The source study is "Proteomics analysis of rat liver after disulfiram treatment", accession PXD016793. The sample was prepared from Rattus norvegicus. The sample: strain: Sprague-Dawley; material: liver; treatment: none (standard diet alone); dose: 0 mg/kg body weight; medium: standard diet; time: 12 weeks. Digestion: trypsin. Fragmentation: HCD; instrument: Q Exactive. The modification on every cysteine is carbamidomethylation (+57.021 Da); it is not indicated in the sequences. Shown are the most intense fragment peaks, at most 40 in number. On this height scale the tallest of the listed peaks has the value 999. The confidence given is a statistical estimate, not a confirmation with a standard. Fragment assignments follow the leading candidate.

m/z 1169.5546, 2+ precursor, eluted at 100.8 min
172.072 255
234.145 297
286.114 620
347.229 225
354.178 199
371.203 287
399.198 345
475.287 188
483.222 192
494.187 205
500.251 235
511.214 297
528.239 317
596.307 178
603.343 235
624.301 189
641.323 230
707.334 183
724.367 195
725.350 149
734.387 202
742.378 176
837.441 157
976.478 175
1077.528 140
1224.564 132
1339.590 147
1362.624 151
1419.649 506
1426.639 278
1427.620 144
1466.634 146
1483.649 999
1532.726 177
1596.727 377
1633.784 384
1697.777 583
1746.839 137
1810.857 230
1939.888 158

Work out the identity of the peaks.
y2 234.15; y3 347.23; y4 475.29; y5 603.34; y6 734.39; y8 976.48; y9 1077.53; y10 1224.56; y11 1339.59; y12 1426.64; y13 1483.65; y14 1596.73; y15 1697.78; y16 1810.86; y17 1939.89; b2 172.07; b3 286.11; b4 399.20; b5 528.24; b6 641.32; b7 742.38; b13 1362.62; y13-CH4SO 1419.65; y13-NH3 1466.63; y14-CH4SO 1532.73; y15-CH4SO 1633.78; b5-NH3 511.21; b6-NH3 624.30; b7-H2O 724.37; b7-NH3 725.35; b8-H2O 837.44; a4 371.20

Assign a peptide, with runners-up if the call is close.
GNNIEITLGSDM(ox)TNQMQQLSK [almost certain, 99%]

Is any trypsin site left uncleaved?
Missed sites: 0.

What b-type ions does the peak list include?
b2, b3, b4, b5, b6, b7 and b13.

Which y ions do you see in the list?
y2, y3, y4, y5, y6, y8, y9, y10, y11, y12, y13, y14, y15, y16 and y17.